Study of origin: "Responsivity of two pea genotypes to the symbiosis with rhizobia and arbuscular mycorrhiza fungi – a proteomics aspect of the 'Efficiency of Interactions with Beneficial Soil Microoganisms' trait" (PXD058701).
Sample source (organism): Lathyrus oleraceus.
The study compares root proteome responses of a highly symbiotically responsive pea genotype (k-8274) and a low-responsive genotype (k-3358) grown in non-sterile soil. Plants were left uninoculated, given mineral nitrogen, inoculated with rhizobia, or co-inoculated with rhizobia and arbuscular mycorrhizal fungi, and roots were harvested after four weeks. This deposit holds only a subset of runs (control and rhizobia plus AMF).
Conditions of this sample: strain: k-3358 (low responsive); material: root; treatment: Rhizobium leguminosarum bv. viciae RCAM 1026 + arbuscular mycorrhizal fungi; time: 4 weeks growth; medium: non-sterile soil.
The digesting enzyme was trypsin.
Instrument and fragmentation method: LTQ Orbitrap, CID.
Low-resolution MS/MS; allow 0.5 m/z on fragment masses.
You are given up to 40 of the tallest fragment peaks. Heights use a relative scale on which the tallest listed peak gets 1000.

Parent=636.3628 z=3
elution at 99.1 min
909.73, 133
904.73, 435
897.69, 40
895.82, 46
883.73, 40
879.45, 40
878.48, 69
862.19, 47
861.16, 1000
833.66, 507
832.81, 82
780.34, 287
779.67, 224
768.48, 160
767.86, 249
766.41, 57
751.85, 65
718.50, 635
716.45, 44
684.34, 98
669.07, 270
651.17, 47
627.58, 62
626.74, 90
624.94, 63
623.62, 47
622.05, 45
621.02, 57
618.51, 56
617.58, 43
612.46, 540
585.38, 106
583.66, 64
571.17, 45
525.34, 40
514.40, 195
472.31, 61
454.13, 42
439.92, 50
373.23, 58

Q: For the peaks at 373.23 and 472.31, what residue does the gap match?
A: Gap of 99.08 observed, consistent with residue mass 99.07 for valine (V).

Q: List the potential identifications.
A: VSGEVVLGDATLGAIHIQK (highly likely)

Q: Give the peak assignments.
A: 525.34: y4, 766.41: y7, 612.46: y12++, 669.07: y13++, 718.50: y14++, 767.86: y15++, 832.81: y16++, 861.16: y17++, 904.73: y18++, 373.23: b4, 472.31: b5, 684.34: b7, 626.74: b14-H2O++ or b14-NH3++

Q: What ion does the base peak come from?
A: That peak, m/z 861.16, is y17++: the last 17 residues (GEVVLGDATLGAIHIQK), charge 2+.